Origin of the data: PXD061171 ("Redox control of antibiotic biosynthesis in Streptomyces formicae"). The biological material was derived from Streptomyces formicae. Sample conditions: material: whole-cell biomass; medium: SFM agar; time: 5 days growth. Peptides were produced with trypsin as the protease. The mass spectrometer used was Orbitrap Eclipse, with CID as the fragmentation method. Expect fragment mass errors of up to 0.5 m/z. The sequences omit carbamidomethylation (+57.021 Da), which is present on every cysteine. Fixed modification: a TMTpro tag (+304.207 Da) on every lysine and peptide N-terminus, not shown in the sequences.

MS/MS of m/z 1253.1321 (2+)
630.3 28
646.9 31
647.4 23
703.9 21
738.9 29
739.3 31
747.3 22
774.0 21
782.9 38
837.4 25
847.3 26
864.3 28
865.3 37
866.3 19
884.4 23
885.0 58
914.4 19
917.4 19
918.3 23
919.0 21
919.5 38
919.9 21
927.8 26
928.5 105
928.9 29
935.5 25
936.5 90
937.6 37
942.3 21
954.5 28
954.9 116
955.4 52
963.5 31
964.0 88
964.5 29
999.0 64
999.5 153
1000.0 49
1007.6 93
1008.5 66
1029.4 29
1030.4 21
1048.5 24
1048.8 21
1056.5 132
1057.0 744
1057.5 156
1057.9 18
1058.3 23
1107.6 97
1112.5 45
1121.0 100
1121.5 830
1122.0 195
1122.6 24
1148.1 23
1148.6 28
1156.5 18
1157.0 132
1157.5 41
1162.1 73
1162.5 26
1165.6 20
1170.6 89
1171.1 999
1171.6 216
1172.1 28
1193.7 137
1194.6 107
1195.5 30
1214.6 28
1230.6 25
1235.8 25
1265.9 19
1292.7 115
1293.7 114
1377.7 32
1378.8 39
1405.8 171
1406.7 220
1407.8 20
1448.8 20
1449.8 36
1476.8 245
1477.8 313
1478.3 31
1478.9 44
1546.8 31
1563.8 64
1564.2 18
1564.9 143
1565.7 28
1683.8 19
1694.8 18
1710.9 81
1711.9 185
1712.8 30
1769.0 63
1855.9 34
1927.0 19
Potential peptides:
1. QREFAAGEVLASFGSAADEVF (99%)
Molecular formula: C106[13C]7H170N26[15N]2O36
Precursor mass error: -0.5 ppm
Intensity explained: 50%
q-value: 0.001
Source protein: cAMP-binding proteins-catabolite gene activator and regulatory subunit of cAMP-dependent protein kinase (KY5_5379, A0A291QFU9)
Protein's organism: Streptomyces formicae
Termini: one end was not made by the enzyme
Residues whose order the peaks leave open: Q1-A5, G7-E8, G14-A16, A17-D18
Fragment annotation:
919.5 b5-NH3+
936.5 b5+
937.6 b5+ 13C
942.3 y9+
964.0 b16++
1007.6 b6+
1008.5 b6+ 13C
1029.4 y10+
1030.4 y10+ 13C
1057.0 b18++
1121.5 b19++
1165.6 a8+
1171.1 b20++
1193.7 b8+
1194.6 b8+ 13C
1292.7 b9+
1293.7 b9+ 13C
1405.8 b10+
1476.8 b11+
1546.8 b12-NH3+
1563.8 b12+
1710.9 b13+